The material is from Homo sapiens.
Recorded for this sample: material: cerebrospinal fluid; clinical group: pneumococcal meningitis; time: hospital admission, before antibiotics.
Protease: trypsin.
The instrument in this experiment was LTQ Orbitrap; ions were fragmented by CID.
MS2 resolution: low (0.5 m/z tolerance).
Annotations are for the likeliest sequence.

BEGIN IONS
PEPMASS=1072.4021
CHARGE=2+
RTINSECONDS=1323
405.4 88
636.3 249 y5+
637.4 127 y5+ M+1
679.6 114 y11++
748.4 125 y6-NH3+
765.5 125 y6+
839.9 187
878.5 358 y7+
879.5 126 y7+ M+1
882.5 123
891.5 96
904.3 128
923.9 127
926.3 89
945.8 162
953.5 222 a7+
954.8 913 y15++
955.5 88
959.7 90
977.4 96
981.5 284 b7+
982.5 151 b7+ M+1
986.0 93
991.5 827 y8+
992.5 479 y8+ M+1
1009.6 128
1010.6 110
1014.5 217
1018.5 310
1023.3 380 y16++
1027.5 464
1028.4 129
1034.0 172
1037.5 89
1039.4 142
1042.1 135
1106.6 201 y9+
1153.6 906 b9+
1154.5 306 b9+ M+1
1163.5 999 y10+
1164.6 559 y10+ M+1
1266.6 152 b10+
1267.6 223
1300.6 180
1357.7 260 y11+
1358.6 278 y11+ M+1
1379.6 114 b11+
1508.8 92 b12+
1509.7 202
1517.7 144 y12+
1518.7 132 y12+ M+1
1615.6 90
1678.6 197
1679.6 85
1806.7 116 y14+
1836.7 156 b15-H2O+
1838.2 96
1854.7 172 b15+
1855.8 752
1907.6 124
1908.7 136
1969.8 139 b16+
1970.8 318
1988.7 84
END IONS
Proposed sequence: VHTEC[Carbamidomethyl]C[Carbamidomethyl]H[Carbamidomethyl]GDLLEC[Carbamidomethyl]ADDR (70%); none of these (30%)
Neutral mass: 2142.790 Da